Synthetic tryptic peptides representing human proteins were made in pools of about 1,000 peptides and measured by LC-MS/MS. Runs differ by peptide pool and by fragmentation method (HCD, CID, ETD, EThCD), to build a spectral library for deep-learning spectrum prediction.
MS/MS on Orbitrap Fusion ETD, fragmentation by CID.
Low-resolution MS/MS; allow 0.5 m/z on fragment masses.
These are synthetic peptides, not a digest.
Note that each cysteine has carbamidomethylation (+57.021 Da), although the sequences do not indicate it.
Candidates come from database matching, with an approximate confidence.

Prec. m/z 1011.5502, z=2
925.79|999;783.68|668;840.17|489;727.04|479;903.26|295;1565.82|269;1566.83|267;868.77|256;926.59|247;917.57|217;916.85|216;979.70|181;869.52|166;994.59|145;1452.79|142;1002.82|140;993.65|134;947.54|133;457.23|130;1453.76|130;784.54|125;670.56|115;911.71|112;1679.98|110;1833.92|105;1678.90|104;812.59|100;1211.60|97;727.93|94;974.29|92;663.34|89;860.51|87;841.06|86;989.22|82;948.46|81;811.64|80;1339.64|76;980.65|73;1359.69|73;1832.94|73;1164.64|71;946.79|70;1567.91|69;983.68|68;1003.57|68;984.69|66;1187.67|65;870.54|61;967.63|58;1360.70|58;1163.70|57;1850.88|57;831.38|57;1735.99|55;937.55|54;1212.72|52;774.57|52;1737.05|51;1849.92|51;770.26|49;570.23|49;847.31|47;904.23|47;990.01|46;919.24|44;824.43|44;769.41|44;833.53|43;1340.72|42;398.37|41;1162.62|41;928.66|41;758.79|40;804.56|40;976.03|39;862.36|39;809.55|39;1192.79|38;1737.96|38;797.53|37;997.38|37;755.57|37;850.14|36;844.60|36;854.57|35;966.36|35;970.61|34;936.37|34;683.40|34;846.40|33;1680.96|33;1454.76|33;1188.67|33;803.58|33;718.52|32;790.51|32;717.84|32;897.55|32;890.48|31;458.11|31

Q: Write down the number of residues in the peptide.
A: Residues: 20.

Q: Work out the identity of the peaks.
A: y5 (457.23) | y6 +I (570.23) | y7 +L (683.40) | y8 +Q (811.64) | y14 (1359.69) | y16++ +AY (797.53) | b6 (663.34) | b8 +PA (831.38) | b12 (1211.60) | b13 +Q (1339.64) | b13++ (670.56) | b14 +L (1452.79) | b14++ (727.04) | b15 +I (1565.82) | b15++ (783.68) | b16 +L (1678.90) | b16++ (840.17) | b17 +G (1735.99) | b17++ (868.77) | b18 +N (1849.92) | b18++ (925.79) | b19++ +P (974.29) | b18-NH3 (1832.94) | a8 (803.58) | a9 (860.51) | precursor-H2O++ (1002.82) | y5 13C (458.11) | b12 13C (1212.72) | b13 13C (1340.72) | y14 13C (1360.70) | b14 13C (1453.76) | b15 13C (1566.83) | b16 13C (1679.98) | b17 13C (1737.05) | b18 13C (1850.88)

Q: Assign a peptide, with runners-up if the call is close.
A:
1) IIMAAYPAGHSVQLILGNPG 99%

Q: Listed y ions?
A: y5, y6, y7, y8, y14 and y16.